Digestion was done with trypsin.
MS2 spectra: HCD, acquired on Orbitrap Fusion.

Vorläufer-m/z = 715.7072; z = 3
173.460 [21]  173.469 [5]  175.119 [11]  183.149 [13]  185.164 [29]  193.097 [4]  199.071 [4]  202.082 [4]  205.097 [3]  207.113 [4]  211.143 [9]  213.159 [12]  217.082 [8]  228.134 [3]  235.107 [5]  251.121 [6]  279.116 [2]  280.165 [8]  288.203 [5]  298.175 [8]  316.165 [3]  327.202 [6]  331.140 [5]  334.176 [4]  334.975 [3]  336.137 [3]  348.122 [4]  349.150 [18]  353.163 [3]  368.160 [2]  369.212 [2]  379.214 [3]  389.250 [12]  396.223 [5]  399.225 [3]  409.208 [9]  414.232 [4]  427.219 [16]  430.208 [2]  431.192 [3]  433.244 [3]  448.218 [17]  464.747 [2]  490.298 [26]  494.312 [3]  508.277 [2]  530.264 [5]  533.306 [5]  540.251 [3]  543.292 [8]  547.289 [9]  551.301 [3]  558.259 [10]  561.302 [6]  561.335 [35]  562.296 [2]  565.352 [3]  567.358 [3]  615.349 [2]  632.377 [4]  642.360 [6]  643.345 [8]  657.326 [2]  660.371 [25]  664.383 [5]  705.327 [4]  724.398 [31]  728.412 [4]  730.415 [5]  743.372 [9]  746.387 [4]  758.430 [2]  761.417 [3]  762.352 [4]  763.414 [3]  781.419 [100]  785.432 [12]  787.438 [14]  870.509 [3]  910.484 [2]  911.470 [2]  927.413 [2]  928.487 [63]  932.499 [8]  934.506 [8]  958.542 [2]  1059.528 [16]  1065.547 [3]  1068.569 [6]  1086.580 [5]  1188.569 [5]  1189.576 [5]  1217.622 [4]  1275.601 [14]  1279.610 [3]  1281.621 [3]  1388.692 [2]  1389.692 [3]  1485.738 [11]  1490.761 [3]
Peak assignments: [(175.119, "y1 +R"), (288.203, "y2 +L"), (389.250, "y3 +T"), (490.298, "y4 +T"), (561.335, "y5 +A"), (724.398, "y6 +Y"), (781.419, "y7 +G"), (928.487, "y8 +F"), (464.747, "y8^2"), (1059.528, "y9 +M"), (530.264, "y9^2"), (1188.569, "y10 +E"), (1275.601, "y11 +S"), (1388.692, "y12 +L"), (1485.738, "y13 +P"), (743.372, "y13^2"), (213.159, "b2 +VI"), (327.202, "b3 +N"), (414.232, "b4 +S"), (561.302, "b5 +F"), (660.371, "b6 +V"), (870.509, "b8 +PL"), (1086.580, "b10 +SE"), (1217.622, "b11 +M"), (763.414, "y7-H2O"), (910.484, "y8-H2O"), (396.223, "b4-H2O"), (543.292, "b5-H2O"), (642.360, "b6-H2O"), (643.345, "b6-NH3"), (1068.569, "b10-H2O"), (185.164, "a2"), (533.306, "a5"), (632.377, "a6"), (183.149, "internal PL-CO"), (199.071, "internal SE-H2O"), (202.082, "internal NS"), (205.097, "internal FG"), (207.113, "internal SF-CO"), (211.143, "internal PL"), (217.082, "internal SE"), (228.134, "internal IN"), (235.107, "internal SF"), (251.121, "internal MF-CO"), (279.116, "internal MF"), (280.165, "internal PLS-H2O"), (298.175, "internal PLS"), (316.165, "internal SFV-H2O"), (331.140, "internal NSF-H2O"), (334.176, "internal SFV"), (336.137, "internal MFG"), (348.122, "internal SEM"), (349.150, "internal NSF"), (368.160, "internal FGY"), (427.219, "internal PLSE"), (448.218, "internal NSFV"), (558.259, "internal PLSEM"), (705.327, "internal PLSEMF"), (1189.576, "y10 13C"), (1389.692, "y12 13C")]
Hits:
  VINSFVPLSEMFGYATTLR [99%]
Modifications: none; Share of listed intensity explained: 78%; Residues whose order the peaks leave open: V1-I2